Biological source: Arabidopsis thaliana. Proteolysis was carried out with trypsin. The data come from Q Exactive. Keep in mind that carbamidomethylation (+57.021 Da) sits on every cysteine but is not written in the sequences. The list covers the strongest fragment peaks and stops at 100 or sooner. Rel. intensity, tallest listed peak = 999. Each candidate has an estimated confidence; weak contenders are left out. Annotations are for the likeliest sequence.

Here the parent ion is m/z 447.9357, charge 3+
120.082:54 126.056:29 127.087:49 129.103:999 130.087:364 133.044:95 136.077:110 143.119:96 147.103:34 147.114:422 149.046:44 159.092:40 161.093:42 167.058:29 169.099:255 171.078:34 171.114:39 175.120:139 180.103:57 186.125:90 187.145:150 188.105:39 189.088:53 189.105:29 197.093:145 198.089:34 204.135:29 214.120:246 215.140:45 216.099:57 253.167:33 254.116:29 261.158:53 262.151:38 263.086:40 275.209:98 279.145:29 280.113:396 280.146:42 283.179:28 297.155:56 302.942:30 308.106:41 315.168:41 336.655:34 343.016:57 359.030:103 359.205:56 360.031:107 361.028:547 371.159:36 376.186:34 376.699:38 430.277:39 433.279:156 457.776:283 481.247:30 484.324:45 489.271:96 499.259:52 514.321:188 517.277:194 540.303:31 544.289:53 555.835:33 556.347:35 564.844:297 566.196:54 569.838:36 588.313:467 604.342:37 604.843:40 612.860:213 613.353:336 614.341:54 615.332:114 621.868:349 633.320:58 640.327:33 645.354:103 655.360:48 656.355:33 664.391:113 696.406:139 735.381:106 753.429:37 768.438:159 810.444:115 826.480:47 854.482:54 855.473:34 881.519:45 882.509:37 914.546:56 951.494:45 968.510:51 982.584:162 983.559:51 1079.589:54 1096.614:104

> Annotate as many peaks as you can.
y1 147.114
y2 275.209
y4 433.279
y6 645.354
y8 914.546
y8²⁺ 457.776
y9²⁺ 514.321
y10²⁺ 564.844
y11²⁺ 621.868
b2 214.120
b3 315.168
y1-H2O 129.103
y1-NH3 130.087
y10-H2O²⁺ 555.835
y11-H2O²⁺ 612.860
y11-NH3²⁺ 613.353
b2-NH3 197.093
b3-H2O 297.155
a2 186.125
int(PDGT) 371.159
int(TLIR) 484.324

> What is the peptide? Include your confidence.
VNTLIRPDGTKK
Posterior probability: 0.99
Competing matches: -